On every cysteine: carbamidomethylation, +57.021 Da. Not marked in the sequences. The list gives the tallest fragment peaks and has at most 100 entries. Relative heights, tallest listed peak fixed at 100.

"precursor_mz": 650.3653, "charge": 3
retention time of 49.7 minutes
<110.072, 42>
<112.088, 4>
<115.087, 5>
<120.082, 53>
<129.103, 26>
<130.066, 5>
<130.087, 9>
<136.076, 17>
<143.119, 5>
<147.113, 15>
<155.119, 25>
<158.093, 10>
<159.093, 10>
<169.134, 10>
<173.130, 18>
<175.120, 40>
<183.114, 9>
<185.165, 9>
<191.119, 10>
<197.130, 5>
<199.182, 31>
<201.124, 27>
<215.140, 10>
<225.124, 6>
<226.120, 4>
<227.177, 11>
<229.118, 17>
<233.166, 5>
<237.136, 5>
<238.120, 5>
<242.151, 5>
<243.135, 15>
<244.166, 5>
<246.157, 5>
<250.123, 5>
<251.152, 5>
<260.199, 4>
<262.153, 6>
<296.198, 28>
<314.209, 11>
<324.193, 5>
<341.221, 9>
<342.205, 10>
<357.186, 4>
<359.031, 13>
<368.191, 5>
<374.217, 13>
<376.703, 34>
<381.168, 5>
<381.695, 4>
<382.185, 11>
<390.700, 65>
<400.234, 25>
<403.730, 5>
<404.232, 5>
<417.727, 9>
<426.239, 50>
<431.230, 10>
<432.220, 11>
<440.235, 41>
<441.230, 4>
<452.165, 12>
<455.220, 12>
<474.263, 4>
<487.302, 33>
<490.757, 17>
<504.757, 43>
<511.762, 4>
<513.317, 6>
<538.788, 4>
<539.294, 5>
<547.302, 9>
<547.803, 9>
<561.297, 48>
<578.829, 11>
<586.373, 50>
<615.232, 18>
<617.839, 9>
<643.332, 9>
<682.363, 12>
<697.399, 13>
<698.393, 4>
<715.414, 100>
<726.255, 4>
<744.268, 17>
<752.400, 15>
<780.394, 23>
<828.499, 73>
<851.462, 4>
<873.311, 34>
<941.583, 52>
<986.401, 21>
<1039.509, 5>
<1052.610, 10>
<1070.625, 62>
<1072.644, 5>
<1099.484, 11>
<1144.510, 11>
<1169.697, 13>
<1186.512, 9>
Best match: RKDWGHVELLEVLQAR, probability 0.99
Mods: none
Molecular formula: C87H141N27O24
Monoisotopic mass: 1948.0643 Da
Precursor error: +5.0 ppm
Bonds covered: 12 of 15
From protein: DNA-directed RNA polymerase, mitochondrial (POLRMT, O00411)
Position in protein: 54-69
Taxon: Homo sapiens
Ion assignments: 110.07 [immonium H], 112.09 [immonium R-NH3], 158.09 [y1-NH3], 159.09 [immonium W], 175.12 [y1], 199.18 [LL-CO internal], 201.12 [VE-CO internal], 215.14 [EL-CO internal], 225.12 [EL-H2O internal], 227.18 [LL internal], 229.12 [VE internal], 237.14 [HV internal], 242.15 [LQ internal], 243.14 [EL internal], 246.16 [y2], 324.19 [VEL-H2O internal], 341.22 [VLQ internal], 342.21 [VEL internal], 357.19 [y3-NH3], 374.22 [y3], 381.17 [WGH internal], 381.70 [b6-H2O++], 382.19 [b6-NH3++], 390.70 [b6++], 400.23 [b3], 431.23 [b7-H2O++], 440.24 [b7++], 487.30 [y4], 504.76 [b8++], 561.30 [b9++], 586.37 [y5], 617.84 [b10++], 643.33 [b5], 682.36 [b11++], 697.40 [y6-H2O], 698.39 [y6-NH3], 715.41 [y6], 752.40 [a6], 780.39 [b6], 828.50 [y7], 941.58 [y8], 1052.61 [y9-H2O], 1070.63 [y9], 1169.70 [y10]

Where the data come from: Species: Homo sapiens. Digested with trypsin. Frag. method: HCD.